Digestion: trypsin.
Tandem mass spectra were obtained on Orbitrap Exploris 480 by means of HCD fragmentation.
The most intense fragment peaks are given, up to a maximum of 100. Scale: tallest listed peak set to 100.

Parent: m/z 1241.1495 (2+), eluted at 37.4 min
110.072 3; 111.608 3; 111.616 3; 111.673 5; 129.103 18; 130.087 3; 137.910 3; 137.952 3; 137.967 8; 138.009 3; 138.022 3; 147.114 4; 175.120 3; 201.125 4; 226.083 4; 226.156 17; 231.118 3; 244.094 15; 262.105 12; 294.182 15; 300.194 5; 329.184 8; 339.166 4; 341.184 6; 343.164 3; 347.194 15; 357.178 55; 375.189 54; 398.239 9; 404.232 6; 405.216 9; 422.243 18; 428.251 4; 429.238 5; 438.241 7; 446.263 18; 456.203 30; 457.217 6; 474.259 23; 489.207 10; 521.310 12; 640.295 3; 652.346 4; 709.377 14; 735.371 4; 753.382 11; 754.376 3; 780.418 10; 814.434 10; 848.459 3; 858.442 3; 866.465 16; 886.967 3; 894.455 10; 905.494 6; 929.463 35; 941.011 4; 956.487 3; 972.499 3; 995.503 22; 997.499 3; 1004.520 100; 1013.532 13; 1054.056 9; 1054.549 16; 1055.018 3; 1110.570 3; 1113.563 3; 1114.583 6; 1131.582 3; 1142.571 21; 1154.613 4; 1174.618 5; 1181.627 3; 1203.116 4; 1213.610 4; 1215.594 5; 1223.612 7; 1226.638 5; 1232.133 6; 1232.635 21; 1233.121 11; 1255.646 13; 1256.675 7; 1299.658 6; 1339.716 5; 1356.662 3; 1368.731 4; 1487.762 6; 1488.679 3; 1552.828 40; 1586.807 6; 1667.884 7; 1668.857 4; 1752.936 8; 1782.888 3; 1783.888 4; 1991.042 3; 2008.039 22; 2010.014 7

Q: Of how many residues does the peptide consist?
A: Peptide length = 23 residues.

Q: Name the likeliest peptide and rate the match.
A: SSSLVPKDDPSLLFTNAGMVQFK
How sure: very high

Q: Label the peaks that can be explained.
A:
147.114,y1
294.182,y2
422.243,y3
521.310,y4
652.346,y5
709.377,y6
780.418,y7
894.455,y8
995.503,y9
1142.571,y10
1255.646,y11
1368.731,y12
1552.828,y14
1782.888,y16
2008.039,y18
1004.520,y18 2+
1054.056,y19 2+
262.105,b3
375.189,b4
474.259,b5
814.434,b8
929.463,b9
1226.638,b12
1339.716,b13
886.967,b17 2+
129.103,y1-H2O
130.087,y1-NH3
404.232,y3-H2O
405.216,y3-NH3
244.094,b3-H2O
357.178,b4-H2O
347.194,a4
446.263,a5
1232.133,precursor-H2O 2+
1232.635,precursor-NH3 2+
201.125,internal-SL
226.156,internal-PK
231.118,internal-MV
300.194,internal-SLV
341.184,internal-PKD
640.295,internal-PKDDPS
1054.549,y19 2+ 13C
1783.888,y16 13C

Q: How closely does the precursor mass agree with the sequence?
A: Against the calculated m/z of 1241.1383, the error is +9.0 ppm.

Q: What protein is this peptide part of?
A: Alanine--tRNA ligase (alaS, P61700, Nitratidesulfovibrio vulgaris), residues 25 to 47.

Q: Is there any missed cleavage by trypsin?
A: The peptide has 1, after K7.

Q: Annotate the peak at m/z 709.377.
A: The peak at m/z 709.377 is y6: the last 6 residues (GMVQFK), charge 1+.